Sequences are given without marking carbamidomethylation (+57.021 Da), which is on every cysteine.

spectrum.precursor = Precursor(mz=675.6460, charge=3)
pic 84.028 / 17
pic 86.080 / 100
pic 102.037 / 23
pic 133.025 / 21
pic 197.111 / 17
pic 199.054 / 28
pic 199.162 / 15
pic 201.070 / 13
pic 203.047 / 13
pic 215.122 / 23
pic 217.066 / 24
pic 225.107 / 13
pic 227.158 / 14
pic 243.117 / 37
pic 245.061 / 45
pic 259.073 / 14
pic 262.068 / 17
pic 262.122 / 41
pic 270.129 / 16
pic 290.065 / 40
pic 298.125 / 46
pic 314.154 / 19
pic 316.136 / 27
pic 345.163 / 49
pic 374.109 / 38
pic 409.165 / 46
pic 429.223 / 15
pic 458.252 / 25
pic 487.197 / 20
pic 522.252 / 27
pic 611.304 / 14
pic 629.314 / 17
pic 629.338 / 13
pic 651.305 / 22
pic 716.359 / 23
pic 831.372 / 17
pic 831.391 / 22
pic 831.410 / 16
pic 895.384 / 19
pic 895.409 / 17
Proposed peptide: N[Deamidated]SLIEAVCELDEELM[Oxidation]DK
Confidence: 50%
What each peak is:
522.252 y4
611.304 b6-18
629.314 b6
651.305 y5
831.372 y7-64
895.384 y7

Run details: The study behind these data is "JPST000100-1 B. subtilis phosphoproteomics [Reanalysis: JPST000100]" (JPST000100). The biological material was derived from Bacillus subtilis. Recorded for this sample: extract: phosphopeptide enrichment. The proteins underwent trypsin digestion. Acquisition instrument: TripleTOF 5600.